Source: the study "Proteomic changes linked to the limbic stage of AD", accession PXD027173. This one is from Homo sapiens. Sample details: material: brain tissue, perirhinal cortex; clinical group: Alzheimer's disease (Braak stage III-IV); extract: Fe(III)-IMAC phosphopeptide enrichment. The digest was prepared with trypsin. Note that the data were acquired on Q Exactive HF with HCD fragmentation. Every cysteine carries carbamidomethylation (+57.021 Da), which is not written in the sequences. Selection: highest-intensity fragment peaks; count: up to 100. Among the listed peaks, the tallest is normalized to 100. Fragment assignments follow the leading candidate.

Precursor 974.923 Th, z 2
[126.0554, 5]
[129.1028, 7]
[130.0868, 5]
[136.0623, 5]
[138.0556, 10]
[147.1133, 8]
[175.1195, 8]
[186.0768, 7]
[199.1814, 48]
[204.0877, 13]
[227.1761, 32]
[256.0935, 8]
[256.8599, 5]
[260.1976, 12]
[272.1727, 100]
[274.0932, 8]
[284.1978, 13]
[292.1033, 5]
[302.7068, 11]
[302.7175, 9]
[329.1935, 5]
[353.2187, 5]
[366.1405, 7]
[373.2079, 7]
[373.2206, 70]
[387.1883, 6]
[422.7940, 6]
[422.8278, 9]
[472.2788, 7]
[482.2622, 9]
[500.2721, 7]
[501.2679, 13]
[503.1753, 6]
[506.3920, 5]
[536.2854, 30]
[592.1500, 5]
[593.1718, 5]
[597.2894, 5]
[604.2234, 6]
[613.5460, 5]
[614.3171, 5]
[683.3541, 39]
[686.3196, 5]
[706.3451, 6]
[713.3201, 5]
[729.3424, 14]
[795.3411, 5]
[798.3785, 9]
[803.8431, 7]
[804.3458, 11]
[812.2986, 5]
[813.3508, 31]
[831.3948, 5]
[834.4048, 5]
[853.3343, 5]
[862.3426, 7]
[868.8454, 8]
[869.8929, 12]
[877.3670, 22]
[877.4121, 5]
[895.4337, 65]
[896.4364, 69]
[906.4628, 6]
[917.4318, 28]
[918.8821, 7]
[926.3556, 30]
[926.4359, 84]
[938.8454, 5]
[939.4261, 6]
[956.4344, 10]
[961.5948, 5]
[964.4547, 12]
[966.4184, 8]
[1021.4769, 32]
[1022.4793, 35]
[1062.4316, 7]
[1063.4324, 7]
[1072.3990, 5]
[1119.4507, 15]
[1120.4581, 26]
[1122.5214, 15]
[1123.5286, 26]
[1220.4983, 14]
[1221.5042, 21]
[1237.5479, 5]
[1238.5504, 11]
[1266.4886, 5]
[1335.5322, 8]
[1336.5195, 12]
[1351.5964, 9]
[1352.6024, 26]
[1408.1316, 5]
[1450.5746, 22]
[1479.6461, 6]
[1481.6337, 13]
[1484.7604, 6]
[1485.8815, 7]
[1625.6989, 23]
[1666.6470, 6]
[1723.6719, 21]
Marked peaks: y1 (175.1195), a2 (199.1814), b2 (227.1761), y2 (272.1727), b3 (284.1978), b4-H2O (353.2187), y3 (373.2206), internal LGSE (387.1883), a5 (472.2788), b5-H2O (482.2622), b5 (500.2721), y4 (536.2854), b6-NH3 (597.2894), b6 (614.3171), y5 (683.3541), b7 (729.3424), y6 (798.3785), y7 (895.4337), y7 M+1 (896.4364), b10-H3PO4 (956.4344), y8-H3PO4 (964.4547), precursor-NH3++ (966.4184), y9-H3PO4 (1021.4769), y9-H3PO4 M+1 (1022.4793), y8 (1062.4316), y8 M+1 (1063.4324), y9 (1119.4507), y10-H3PO4 (1122.5214), y10 (1220.4983), y11-H3PO4 (1237.5479), b12 (1266.4886), y11 (1335.5322), y12-H3PO4 (1351.5964)
Best match: LLGSENDTGS[Phospho]PDFYTPR
Conf.: confident, 99%
Elemental formula: C81H122N21O33P
Theoretical neutral mass: 1947.8252 Da
Share of listed intensity explained: 49%
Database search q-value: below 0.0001
From protein: FERM domain-containing protein 4A (FRMD4A, Q9P2Q2)
Location: 718-734
Protein's organism: Homo sapiens
Measured neutral mass: 1947.831 Da
Residues the ladder does not order: S4-E5